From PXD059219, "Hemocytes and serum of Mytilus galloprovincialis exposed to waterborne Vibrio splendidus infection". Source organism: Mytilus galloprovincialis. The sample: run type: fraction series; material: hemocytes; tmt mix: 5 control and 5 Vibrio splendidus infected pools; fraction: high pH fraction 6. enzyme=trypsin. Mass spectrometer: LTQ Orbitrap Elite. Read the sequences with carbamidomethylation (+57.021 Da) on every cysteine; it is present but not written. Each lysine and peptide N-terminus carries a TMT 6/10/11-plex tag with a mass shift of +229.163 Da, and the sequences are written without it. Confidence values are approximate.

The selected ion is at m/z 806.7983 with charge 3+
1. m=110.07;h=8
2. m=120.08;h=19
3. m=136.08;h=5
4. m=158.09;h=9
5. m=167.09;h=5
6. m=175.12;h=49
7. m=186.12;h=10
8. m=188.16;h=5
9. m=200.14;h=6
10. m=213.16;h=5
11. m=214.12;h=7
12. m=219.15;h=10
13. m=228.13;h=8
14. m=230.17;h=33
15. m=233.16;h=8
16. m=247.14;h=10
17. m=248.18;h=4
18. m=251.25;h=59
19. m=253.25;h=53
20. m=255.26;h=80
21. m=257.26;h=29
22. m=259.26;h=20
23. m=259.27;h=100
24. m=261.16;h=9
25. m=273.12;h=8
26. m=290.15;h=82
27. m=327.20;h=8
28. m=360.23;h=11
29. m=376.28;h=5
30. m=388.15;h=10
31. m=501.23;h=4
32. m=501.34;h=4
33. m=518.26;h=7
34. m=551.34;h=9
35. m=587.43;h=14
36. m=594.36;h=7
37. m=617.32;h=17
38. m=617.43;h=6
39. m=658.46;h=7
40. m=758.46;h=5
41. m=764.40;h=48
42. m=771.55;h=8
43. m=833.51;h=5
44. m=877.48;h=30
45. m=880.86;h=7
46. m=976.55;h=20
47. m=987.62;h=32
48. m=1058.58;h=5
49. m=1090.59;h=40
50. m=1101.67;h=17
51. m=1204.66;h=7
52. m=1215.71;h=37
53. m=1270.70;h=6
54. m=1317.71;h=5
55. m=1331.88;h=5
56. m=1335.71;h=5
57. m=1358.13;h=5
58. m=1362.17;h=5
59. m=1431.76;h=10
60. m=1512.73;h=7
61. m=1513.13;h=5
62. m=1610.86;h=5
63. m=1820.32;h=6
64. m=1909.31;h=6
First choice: KAITDNNINVIFVIDDR (very high)
Modifications: only the fixed ones
Formula: C102[13C]8H182N26[15N]2O32
Calculated mass: 2417.3684 Da
Precursor error: +1.9 ppm
Matched intensity: 56%
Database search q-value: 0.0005
Taxon: Mytilus galloprovincialis
Precursor neutral mass: 2417.373 Da
Marked peaks: y2 = 290.15, y1 = 175.12, y6 = 764.40, y9 = 1090.59, b7 = 1215.71, intact tag = 230.17, b5 = 987.62, y7 = 877.48, y8 = 976.55, imm(F) = 120.08, b6 = 1101.67, y5 = 617.32, b1 = 587.43, VIF internal = 360.23, NV-CO internal = 186.12, FV internal = 247.14, y12 = 1431.76, FV-CO internal = 219.15, y3-NH3 = 388.15, y1-NH3 = 158.09, b6++ = 551.34, IF internal = 261.16, NI internal = 228.13, INV internal = 327.20, y2-NH3 = 273.12, b3 = 771.55, IF-CO internal = 233.16, y4 = 518.26, NV internal = 214.12, b2 = 658.46, NI-CO internal = 200.14, y11 = 1317.71, VI internal = 213.16, y4-NH3 = 501.23